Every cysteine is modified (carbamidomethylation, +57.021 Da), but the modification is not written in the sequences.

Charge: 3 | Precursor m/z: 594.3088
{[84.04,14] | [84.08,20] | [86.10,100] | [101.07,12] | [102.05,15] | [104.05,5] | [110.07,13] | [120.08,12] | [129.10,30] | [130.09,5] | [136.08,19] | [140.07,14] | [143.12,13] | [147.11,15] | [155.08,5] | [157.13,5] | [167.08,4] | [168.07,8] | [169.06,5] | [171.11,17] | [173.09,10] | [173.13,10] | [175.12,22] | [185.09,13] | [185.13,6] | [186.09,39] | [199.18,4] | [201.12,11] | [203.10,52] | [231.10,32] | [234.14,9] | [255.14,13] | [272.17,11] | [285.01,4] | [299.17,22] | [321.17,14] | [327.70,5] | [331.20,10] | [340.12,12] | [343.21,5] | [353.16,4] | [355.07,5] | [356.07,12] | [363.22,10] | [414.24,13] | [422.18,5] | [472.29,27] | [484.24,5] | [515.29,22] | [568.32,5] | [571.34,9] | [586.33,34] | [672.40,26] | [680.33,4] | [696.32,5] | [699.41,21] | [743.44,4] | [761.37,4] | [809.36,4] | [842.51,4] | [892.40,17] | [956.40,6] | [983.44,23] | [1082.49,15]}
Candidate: KPEEPEDSAVIATAAPR
Chance of being right: 99%
Chemical formula: C76H125N21O28
Calculated monoisotopic mass: 1779.9003 Da
Mass error: +2.4 ppm
Bond coverage: 9 of 16
Neutral mass: 1779.905 Da
Explained peaks:
y1: 175.12
y2: 272.17
y3: 343.21
y4: 414.24
y5: 515.29
y6: 586.33
y7: 699.41
b4: 484.24
b9: 983.44
b10: 1082.49
y2-17: 255.14
y6-18: 568.32
imm. E-18: 84.04
imm. K-17: 84.08
imm. L/I: 86.10
imm. E: 102.05

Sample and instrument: Sampled organism(s): Mus musculus. Experimental condition: strain: Pkd1 flox/flox; Pax8rtTA; TetOCre; material: primary kidney cell culture; extract: anti-Anks3 immunoprecipitate, 75 kDa gel band. The sample was digested using trypsin. Mass spectrometer used: Q Exactive Plus.